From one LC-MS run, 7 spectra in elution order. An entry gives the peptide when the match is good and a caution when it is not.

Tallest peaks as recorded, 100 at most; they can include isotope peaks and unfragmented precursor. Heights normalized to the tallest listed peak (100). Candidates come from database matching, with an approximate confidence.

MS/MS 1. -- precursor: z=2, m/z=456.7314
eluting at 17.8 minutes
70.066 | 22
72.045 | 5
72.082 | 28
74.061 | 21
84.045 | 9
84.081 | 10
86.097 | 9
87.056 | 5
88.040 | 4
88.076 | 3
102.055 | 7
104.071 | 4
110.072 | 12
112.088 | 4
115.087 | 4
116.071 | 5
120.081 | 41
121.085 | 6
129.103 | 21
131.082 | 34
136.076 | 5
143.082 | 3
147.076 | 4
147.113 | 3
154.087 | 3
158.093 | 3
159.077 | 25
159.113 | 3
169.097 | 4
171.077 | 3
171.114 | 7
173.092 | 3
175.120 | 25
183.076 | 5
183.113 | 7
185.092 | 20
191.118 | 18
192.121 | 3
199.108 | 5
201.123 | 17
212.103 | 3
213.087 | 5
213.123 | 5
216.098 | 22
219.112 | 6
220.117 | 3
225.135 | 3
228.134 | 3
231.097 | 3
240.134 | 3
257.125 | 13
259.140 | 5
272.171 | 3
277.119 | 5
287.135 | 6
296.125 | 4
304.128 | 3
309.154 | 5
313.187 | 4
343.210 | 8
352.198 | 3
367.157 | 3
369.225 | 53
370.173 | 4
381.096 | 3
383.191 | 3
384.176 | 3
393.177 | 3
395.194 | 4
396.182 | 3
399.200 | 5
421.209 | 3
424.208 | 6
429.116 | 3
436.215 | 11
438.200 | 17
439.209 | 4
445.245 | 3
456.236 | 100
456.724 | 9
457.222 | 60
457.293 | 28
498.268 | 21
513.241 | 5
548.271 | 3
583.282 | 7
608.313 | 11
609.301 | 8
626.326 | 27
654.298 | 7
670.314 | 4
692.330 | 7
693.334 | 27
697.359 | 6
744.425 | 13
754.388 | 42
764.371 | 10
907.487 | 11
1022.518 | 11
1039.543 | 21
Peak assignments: 70.07 P immonium, 84.05 E-H2O immonium, 102.06 E immonium, 112.09 R-NH3 immonium, 131.08 a2, 158.09 y1-NH3, 159.08 b2, 175.12 y1, 216.10 b3, 257.13 GAQ internal, 259.14 a4, 272.17 y2, 287.14 b4, 352.20 y3-NH3, 369.23 y3, 498.27 y4, 608.31 y5-H2O, 609.30 y5-NH3, 626.33 y5, 697.36 y6, 754.39 y7
Potential peptides: {"SAGAQEPPR": "99%"}

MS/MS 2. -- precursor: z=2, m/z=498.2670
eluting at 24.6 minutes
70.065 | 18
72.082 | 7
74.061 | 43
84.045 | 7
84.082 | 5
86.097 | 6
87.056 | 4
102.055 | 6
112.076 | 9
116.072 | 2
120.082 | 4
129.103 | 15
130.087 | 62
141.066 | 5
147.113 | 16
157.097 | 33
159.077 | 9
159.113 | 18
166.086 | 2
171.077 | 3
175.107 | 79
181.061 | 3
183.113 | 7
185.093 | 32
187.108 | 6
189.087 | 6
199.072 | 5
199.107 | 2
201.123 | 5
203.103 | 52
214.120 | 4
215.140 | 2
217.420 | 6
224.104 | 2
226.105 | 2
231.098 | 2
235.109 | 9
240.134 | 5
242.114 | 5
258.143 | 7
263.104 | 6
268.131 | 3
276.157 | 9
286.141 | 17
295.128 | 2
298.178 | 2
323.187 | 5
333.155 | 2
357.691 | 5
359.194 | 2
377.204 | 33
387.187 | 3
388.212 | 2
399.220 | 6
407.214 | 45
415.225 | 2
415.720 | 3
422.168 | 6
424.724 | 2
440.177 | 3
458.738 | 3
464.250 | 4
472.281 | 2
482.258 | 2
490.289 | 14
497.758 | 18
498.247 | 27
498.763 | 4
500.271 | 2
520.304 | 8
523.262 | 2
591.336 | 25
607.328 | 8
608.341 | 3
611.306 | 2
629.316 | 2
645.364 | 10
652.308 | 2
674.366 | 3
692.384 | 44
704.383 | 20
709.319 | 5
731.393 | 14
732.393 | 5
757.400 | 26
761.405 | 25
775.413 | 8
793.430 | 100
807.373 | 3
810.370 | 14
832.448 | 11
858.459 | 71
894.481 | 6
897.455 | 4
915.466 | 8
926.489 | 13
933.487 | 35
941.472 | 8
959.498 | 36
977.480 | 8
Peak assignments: 74.06 a1, 84.05 E-H2O immonium, 84.08 K-NH3 immonium, 86.10 L/I immonium, 102.06 E immonium, 129.10 y1-H2O, 130.09 y1-NH3, 147.11 y1, 175.11 a2, 185.09 b2-H2O, 203.10 b2, 215.14 TI internal, 231.10 TE internal, 258.14 y2-H2O, 276.16 y2, 286.14 b3-H2O, 359.19 y3-H2O, 377.20 y3, 387.19 b4-H2O, 388.21 y7-H2O 2+, 472.28 y4-H2O, 490.29 y4, 591.34 y5, 692.38 y6, 793.43 y7, 894.48 y8
Potential peptides: {"TTTTTITEK": "99%"}

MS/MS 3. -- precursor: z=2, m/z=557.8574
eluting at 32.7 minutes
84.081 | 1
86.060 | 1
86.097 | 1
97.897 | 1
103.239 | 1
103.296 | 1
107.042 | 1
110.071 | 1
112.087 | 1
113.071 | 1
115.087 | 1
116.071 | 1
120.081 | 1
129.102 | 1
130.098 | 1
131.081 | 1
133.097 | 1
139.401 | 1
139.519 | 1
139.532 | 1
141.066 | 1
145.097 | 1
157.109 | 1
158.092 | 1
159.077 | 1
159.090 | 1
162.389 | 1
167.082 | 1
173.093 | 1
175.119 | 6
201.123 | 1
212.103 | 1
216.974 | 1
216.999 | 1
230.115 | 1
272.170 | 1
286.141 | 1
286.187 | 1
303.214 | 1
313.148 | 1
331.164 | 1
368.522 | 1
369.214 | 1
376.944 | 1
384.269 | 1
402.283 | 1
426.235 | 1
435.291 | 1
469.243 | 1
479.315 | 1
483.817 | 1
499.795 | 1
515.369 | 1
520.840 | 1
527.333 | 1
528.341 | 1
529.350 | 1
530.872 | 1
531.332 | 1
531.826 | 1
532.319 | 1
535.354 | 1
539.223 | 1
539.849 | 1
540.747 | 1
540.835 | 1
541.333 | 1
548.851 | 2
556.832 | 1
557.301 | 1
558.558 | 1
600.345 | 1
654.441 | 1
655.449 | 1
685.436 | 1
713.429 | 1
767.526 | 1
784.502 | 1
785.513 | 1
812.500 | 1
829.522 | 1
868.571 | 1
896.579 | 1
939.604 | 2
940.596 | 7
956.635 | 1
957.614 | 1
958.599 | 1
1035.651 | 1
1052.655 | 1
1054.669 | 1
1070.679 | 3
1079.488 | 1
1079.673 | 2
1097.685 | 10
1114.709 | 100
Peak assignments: 84.08 K-NH3 immonium, 86.10 L/I immonium, 112.09 R-NH3 immonium, 131.08 a2, 141.07 b2-H2O, 157.11 y1-H2O, 158.09 y1-NH3, 159.08 b2, 175.12 y1, 212.10 b3-H2O, 230.12 b3, 286.19 y2-NH3, 303.21 y2, 313.15 b4-H2O, 331.16 b4, 384.27 y6-NH3 2+, 402.28 y3, 426.24 b5-H2O, 515.37 y4, 520.84 y9-NH3 2+, 548.85 p-H2O 2+, 600.35 b6, 654.44 y5-NH3, 655.45 y5-NH3 13C, 685.44 a7, 713.43 b7, 767.53 y6-NH3, 784.50 a8, 812.50 b8, 868.57 y7-NH3, 939.60 y8-NH3, 940.60 b9, 956.64 y8, 1114.71 p
Potential peptides: {"GTATLRLVKR": "60%"}

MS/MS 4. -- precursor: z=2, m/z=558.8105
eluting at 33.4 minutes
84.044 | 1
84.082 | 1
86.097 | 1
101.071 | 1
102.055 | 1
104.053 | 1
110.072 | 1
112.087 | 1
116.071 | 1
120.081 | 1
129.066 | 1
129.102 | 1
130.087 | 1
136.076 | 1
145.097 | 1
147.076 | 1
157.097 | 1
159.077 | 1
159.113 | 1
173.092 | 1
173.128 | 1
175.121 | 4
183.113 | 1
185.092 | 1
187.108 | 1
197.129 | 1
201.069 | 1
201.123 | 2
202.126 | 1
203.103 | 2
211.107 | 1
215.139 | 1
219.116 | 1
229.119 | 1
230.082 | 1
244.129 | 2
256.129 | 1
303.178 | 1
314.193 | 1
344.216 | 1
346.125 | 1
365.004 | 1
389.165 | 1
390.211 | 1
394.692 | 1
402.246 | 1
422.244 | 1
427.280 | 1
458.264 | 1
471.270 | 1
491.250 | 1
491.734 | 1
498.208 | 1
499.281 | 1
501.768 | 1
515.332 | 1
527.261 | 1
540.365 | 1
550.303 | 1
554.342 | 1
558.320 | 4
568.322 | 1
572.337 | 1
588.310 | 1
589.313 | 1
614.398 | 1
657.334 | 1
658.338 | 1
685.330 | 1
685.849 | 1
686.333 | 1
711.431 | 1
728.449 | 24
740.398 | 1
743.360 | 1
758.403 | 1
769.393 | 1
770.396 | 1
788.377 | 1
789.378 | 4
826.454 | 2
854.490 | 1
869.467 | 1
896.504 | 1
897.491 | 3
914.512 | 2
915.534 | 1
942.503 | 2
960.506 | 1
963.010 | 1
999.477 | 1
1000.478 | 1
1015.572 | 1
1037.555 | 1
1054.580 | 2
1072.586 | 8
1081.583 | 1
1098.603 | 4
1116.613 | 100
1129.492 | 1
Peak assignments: 86.10 L/I immonium, 112.09 R-NH3 immonium, 175.12 y1, 185.09 b2-H2O, 203.10 b2, 256.13 b3-H2O, 314.19 y2-NH3, 389.17 b4, 422.24 y7 2+, 427.28 y3-NH3, 499.28 y9-H2O 2+, 540.37 y4-NH3, 550.30 p-NH3 2+, 711.43 y6-NH3, 728.45 y6, 826.45 y7-NH3, 896.50 y8-H2O, 897.49 y8-NH3, 914.51 y8, 942.50 b9, 1015.57 y9, 1116.61 p
Potential peptides: {"TTADGNILRR": "90%"}

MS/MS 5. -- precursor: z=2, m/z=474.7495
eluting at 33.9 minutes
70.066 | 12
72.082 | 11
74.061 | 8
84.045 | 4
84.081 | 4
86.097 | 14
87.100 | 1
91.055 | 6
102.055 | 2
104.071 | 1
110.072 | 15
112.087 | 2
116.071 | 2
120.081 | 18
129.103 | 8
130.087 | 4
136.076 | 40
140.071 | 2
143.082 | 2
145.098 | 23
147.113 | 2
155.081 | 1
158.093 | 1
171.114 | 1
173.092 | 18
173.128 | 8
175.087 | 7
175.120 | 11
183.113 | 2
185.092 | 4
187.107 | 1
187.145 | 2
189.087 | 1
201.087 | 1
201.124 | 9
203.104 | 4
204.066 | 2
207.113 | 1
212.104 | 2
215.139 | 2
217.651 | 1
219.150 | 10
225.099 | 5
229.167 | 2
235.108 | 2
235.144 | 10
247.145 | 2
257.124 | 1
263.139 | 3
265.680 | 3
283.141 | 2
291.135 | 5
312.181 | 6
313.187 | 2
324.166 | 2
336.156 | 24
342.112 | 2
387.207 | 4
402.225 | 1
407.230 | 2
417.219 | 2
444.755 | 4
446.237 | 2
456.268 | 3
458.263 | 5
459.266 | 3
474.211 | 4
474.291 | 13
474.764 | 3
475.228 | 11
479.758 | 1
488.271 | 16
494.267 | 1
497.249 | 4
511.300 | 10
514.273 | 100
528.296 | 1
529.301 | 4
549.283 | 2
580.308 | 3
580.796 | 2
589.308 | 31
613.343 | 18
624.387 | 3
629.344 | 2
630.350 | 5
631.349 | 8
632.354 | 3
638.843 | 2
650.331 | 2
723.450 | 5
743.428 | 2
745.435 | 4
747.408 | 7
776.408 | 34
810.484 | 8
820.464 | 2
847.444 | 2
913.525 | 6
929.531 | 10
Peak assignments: 70.07 P immonium, 72.08 V immonium, 74.06 a1, 112.09 R-NH3 immonium, 136.08 Y immonium, 145.10 a2, 155.08 b2-H2O, 158.09 y1-NH3, 173.09 b2, 175.12 y1, 207.11 AY-CO internal, 212.10 PN internal, 235.11 AY internal, 235.14 YV-CO internal, 263.14 YV internal, 283.14 PNA internal, 336.16 b3, 417.22 y4, 497.25 y5-NH3, 514.27 y5, 613.34 y6, 776.41 y7, 847.44 y8
Potential peptides: {"TAYVPNAGR": "99%"}

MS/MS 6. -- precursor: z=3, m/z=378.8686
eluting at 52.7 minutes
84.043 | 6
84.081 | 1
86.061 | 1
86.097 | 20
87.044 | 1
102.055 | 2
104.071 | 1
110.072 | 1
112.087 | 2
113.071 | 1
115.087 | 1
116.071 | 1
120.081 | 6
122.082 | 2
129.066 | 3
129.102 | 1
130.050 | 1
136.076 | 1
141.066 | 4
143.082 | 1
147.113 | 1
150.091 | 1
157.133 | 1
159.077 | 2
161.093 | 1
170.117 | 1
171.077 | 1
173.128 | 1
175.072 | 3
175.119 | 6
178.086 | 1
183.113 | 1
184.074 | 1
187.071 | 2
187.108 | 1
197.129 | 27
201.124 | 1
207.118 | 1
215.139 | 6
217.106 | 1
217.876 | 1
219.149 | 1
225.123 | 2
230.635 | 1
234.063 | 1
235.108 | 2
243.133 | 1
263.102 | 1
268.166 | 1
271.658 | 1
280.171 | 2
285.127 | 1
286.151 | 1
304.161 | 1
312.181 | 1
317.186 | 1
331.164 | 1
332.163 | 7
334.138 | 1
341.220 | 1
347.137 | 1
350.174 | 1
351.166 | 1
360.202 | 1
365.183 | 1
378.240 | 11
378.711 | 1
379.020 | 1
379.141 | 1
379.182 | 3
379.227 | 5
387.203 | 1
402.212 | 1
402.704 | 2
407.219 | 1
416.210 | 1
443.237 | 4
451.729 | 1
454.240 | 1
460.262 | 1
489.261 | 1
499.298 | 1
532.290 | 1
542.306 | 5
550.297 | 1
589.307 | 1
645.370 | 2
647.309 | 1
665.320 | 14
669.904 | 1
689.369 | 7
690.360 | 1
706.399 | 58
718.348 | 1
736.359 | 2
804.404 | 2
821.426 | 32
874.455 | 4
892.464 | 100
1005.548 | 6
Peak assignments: 84.04 E-H2O immonium, 86.10 L/I immonium, 102.06 a1, 112.09 R-NH3 immonium, 120.08 F immonium, 159.08 AD-CO internal, 175.12 y1, 187.07 AD internal, 215.14 a2, 225.12 b2-H2O, 230.64 y3 2+, 235.11 DF-CO internal, 243.13 b2, 263.10 DF internal, 271.66 y4-NH3 2+, 280.17 y4 2+, 286.15 y2-H2O, 304.16 y2, 334.14 ADF internal, 402.21 y6-H2O 2+, 402.70 y6-NH3 2+, 407.22 b7-H2O 2+, 443.24 y3-NH3, 460.26 y3, 532.29 FVRE internal, 542.31 y4-NH3, 689.37 y5-NH3, 706.40 y5, 804.40 y6-NH3, 821.43 y6, 874.46 y7-H2O, 892.46 y7, 1005.55 y8
Potential peptides: {"ELADFVRER": "99%"}

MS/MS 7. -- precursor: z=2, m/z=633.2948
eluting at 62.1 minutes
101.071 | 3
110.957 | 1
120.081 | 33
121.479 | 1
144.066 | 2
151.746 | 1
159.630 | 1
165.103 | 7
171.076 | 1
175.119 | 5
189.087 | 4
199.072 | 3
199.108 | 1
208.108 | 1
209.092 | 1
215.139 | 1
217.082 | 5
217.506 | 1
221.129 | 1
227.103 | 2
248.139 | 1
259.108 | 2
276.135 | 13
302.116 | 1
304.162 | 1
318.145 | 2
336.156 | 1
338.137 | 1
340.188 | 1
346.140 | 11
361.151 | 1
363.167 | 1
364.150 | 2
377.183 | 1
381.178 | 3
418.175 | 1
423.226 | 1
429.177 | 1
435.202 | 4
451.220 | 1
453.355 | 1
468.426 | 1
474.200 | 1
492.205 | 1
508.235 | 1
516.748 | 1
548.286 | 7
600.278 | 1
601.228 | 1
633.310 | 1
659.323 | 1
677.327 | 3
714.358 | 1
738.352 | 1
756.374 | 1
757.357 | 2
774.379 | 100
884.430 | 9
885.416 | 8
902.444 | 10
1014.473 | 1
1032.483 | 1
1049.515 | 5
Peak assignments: 101.07 Q immonium, 120.08 F immonium, 175.12 y1, 189.09 a2, 199.07 b2-H2O, 199.11 PE-CO internal, 209.09 PE-H2O internal, 217.08 b2, 227.10 PE internal, 248.14 FQ-CO internal, 276.14 FQ internal, 304.16 y2, 336.16 a3, 340.19 PEI internal, 346.14 b3-H2O, 364.15 b3, 377.18 TFQ internal, 418.18 y3-NH3, 435.20 y3, 474.20 b4-H2O, 492.21 b4, 516.75 y8-NH3 2+, 548.29 y4, 659.32 y5-H2O, 677.33 y5, 756.37 y6-H2O, 757.36 y6-NH3, 774.38 y6, 884.43 y7-H2O, 885.42 y7-NH3, 902.44 y7, 1032.48 y8-NH3, 1049.52 y8
Potential peptides: {"DTFQPEIMER": "99%"}

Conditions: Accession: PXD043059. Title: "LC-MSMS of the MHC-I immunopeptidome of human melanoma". This sample is of Homo sapiens origin. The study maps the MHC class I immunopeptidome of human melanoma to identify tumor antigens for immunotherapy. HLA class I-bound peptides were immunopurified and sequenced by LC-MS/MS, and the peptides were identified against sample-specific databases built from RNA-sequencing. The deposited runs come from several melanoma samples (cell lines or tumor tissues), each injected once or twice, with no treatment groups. Sample details: extract: MHC class I immunoprecipitated peptides. Keep in mind that nobody digested this sample with a protease before measuring it. MS used: orbitrap.